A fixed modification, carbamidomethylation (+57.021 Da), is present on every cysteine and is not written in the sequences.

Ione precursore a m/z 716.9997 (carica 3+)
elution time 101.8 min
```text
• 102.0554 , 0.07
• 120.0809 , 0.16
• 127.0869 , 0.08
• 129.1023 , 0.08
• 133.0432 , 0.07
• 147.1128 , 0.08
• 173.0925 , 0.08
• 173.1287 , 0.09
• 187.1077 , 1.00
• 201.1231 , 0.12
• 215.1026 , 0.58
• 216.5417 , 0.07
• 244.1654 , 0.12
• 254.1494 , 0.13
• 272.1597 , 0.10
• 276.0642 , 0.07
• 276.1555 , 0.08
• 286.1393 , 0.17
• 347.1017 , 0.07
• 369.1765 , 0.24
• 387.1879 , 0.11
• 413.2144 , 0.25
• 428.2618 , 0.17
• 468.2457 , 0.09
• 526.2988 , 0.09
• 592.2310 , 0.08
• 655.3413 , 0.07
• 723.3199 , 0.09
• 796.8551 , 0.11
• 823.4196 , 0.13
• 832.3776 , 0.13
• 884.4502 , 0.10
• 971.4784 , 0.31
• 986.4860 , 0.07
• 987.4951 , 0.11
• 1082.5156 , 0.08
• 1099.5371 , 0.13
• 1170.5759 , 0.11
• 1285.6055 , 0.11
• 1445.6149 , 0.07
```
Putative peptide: DVATVAFCDAQSTQEIHEK (confidence 99%)
Mods: only the fixed ones
Matched intensity: 85%
Bond coverage: 16 of 18
Source protein: C-terminal-binding protein 1 (CTBP1, Q13363)
Position in protein: 47-65
Matched peaks: [(102.0554, "immonium E"), (120.0809, "immonium F"), (129.1023, "y1-H2O"), (133.0432, "immonium C(cam)"), (147.1128, "y1"), (173.0925, "internal-AT"), (173.1287, "internal-TV-CO"), (187.1077, "a2"), (201.1231, "internal-TV"), (215.1026, "b2"), (254.1494, "internal-VAT-H2O"), (272.1597, "internal-VAT"), (276.0642, "internal-CD"), (276.1555, "y2"), (286.1393, "b3"), (347.1017, "internal-CDA"), (369.1765, "b4-H2O"), (387.1879, "b4"), (413.2144, "y3"), (468.2457, "b5-H2O"), (526.2988, "y4"), (655.3413, "y5"), (723.3199, "y12++"), (796.8551, "y13++"), (832.3776, "y14++"), (884.4502, "y7"), (971.4784, "y8"), (1082.5156, "y9-NH3"), (1099.5371, "y9"), (1170.5759, "y10"), (1285.6055, "y11")]

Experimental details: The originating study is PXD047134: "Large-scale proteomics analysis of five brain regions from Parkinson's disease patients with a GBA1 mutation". Biological source: Homo sapiens. Recorded for this sample: material: brain tissue; clinical group: idiopathic Parkinson's disease. The proteins underwent trypsin digestion. MS2 spectra: HCD, acquired on Q Exactive HF.